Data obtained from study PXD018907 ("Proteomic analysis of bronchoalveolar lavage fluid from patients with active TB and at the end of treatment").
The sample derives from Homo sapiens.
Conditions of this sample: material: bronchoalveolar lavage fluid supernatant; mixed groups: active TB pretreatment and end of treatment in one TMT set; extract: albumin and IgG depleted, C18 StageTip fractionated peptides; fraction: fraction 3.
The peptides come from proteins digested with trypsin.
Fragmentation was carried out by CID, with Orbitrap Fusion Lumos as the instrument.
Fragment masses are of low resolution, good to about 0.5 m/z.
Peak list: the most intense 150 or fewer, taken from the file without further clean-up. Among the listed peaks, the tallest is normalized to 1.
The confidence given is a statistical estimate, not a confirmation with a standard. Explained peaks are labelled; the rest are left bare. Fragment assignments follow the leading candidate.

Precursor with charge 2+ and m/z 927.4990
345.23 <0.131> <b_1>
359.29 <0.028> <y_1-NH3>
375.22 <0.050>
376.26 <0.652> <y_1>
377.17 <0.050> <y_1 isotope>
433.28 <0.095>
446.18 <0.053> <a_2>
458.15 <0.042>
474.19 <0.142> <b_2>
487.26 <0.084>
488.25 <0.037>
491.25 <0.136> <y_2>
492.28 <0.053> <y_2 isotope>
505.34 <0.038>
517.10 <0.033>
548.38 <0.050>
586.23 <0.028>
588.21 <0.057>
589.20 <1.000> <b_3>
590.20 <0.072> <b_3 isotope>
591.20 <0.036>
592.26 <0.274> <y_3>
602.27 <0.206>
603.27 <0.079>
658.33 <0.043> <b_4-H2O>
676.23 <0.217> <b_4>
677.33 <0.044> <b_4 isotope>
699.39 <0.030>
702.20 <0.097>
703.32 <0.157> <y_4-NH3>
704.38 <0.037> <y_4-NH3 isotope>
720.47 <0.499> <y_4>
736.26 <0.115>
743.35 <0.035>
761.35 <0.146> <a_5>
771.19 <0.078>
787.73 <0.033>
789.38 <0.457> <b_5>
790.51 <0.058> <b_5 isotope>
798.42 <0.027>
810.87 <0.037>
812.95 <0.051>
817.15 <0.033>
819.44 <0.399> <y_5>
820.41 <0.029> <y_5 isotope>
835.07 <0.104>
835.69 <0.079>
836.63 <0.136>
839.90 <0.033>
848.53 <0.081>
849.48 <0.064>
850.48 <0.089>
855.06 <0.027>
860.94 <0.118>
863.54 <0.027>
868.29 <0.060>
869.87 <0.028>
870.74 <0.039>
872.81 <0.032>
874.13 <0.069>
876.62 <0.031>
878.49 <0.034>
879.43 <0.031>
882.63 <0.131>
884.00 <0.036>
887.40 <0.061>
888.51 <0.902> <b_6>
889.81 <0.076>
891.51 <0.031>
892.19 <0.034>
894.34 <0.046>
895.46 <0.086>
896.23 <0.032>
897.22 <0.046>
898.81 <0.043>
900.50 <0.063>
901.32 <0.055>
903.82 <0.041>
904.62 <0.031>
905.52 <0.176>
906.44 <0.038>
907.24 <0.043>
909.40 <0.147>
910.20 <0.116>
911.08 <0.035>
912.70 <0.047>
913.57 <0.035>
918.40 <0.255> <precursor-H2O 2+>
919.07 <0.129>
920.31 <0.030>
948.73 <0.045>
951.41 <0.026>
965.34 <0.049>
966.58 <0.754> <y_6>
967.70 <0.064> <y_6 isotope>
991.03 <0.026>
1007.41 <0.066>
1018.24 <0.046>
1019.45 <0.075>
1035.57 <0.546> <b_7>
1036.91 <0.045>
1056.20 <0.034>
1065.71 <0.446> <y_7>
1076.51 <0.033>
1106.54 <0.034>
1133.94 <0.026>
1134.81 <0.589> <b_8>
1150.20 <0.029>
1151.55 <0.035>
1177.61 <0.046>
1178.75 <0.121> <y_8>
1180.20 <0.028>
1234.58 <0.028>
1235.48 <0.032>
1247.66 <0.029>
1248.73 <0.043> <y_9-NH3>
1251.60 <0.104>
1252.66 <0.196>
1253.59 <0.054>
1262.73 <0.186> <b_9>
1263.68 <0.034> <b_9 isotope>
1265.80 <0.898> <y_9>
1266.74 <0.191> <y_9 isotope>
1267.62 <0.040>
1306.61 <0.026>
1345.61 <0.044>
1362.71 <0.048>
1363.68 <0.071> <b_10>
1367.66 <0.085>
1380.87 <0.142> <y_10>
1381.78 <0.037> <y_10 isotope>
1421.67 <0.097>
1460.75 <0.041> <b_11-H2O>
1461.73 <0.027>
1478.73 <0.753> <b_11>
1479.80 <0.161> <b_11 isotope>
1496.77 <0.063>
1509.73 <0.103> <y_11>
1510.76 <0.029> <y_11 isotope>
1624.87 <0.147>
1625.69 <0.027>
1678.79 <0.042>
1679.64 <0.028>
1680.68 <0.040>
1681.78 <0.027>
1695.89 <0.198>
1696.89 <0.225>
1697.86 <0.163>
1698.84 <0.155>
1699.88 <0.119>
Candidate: (tmt)-N(deam)EDSLVFVQTDK(tmt) [99%]
Molecular formula: C76[13C]8H134N16[15N]2O28 | Calculated mass: 1852.9824 Da | Precursor mass error: +0.6 ppm | Matched intensity: 62% | Source protein: Alpha-2-macroglobulin (A2M, P01023) | Taxon: Homo sapiens | Neutral mass: 1852.983 Da | Stretches of unproven order: none